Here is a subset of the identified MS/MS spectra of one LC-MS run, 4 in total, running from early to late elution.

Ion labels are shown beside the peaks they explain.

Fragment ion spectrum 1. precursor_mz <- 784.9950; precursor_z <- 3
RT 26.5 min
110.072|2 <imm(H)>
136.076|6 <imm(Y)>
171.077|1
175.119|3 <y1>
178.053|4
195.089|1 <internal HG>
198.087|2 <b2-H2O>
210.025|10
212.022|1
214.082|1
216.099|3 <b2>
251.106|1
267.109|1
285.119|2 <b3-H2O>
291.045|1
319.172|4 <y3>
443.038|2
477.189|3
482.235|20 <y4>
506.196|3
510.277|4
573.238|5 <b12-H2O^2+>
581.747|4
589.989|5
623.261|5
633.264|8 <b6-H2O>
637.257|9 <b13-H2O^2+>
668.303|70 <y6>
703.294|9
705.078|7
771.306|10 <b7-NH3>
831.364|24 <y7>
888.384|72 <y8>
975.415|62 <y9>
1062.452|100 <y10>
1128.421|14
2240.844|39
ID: QSSYGQHGSGSSQSSGYGQ[Deamidated]YGSR - 90%
Error: -0.3 ppm; From protein: Filaggrin-2 (FLG2, Q5D862); Taxon: Homo sapiens

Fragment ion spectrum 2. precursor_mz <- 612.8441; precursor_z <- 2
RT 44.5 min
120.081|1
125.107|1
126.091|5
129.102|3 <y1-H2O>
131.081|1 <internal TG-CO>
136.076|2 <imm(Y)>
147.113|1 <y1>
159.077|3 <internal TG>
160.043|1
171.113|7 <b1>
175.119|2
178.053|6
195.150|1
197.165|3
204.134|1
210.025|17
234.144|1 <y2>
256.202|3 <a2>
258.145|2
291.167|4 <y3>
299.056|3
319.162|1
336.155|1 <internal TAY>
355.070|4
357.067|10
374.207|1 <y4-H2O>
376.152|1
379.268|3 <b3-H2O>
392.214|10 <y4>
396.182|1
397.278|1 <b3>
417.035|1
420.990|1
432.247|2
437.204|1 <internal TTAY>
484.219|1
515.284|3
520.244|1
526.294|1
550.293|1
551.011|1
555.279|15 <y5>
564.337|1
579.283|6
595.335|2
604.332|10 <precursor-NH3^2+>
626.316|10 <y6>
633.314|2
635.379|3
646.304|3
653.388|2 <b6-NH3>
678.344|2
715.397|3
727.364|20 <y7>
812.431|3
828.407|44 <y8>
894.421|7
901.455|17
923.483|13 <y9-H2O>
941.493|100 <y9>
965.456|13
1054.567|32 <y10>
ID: [Acetyl]-KILTTAYTGSK - 85%; alternatively K[Acetyl]ILTTAYTGSK - 5%
The site of the modification is ambiguous.
Error: -2.0 ppm; From protein: Uncharacterized protein (CHLRE_09g398700v5, A0A2K3DCZ6); Taxon: Chlamydomonas reinhardtii

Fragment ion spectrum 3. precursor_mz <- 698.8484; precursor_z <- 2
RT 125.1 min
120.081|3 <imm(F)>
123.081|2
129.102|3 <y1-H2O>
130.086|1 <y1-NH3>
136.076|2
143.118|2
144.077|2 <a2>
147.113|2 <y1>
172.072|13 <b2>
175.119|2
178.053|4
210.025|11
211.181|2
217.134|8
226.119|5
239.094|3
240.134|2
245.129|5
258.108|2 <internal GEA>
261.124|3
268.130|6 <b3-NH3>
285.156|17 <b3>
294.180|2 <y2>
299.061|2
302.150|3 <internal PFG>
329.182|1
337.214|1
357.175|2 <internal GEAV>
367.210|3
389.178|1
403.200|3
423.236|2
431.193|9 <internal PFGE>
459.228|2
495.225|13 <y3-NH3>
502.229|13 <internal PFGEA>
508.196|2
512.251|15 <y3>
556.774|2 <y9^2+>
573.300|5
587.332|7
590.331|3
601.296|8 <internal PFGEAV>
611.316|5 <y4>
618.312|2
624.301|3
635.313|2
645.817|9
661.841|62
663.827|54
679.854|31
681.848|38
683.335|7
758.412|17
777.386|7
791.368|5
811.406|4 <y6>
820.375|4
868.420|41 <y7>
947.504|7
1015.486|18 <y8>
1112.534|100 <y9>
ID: NGIPFGEAVW[Dioxidation]FK - 90%
Error: -0.0 ppm

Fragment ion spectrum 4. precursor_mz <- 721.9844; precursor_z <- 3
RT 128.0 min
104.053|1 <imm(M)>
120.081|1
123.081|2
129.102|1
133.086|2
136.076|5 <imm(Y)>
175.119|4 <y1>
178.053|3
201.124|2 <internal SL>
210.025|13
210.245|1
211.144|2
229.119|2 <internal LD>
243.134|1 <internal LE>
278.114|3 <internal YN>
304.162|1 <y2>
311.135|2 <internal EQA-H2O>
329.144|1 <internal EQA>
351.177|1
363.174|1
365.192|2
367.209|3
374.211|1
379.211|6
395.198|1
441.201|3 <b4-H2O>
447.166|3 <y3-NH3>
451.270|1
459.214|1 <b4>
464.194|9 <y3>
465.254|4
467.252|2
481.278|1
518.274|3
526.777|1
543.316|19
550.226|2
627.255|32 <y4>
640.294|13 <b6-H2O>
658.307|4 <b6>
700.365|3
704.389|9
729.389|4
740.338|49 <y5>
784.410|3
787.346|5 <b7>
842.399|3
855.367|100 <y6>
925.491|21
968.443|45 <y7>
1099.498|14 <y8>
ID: ESLEQAEYNMLDLYC[Carbamidomethyl]ER isolated at M+1 - 98%
From protein: Uncharacterized protein (CHLRE_09g398700v5, A0A2K3DCZ6); Taxon: Chlamydomonas reinhardtii

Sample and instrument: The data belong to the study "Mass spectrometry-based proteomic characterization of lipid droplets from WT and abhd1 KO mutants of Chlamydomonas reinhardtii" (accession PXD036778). Sample organism: Chlamydomonas reinhardtii. Lipid droplets isolated by sucrose gradient flotation from French-press lysed N-starved cells, detergent and salt washed, trypsin digested, nanoLC-MS/MS on Q Exactive HF, label-free. The proteins had been digested by trypsin. Acquisition instrument: Q Exactive HF.